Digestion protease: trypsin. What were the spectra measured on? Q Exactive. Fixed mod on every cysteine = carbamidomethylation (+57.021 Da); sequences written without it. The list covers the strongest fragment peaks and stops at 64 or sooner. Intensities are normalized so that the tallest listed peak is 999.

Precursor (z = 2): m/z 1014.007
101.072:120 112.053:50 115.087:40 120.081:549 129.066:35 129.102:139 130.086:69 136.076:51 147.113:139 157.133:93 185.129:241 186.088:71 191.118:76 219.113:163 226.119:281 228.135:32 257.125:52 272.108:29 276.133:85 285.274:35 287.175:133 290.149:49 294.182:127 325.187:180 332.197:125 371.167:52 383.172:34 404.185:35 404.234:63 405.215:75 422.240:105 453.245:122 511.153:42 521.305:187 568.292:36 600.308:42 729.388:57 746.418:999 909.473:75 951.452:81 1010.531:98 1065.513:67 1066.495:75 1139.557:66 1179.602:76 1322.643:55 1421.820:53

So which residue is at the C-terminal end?
Lysine (K)

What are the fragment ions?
{"y1": 147.113, "y2": 294.182, "y3": 422.240, "y4": 521.305, "y6": 746.418, "y7": 909.473, "y8": 1010.531, "b2": 185.129, "b3": 332.197, "y1-H2O": 129.102, "y1-NH3": 130.086, "y3-NH3": 405.215, "y6-NH3": 729.388, "a2": 157.133, "int(AG)": 129.066, "int(GQ)": 186.088, "int(AF-CO)": 191.118, "int(AF)": 219.113, "int(PQ)": 226.119, "int(QV)": 228.135, "int(AGQ)": 257.125, "int(QF)": 276.133, "int(AFA)": 290.149, "int(PQV)": 325.187, "int(AGQN)": 371.167, "int(PQVQ)": 453.245, "immonium Q": 101.072, "immonium F": 120.081, "immonium Y": 136.076}

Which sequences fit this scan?
IAFAGQNWETYPQVQFK
Confidence in the match: high

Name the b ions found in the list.
b2 and b3.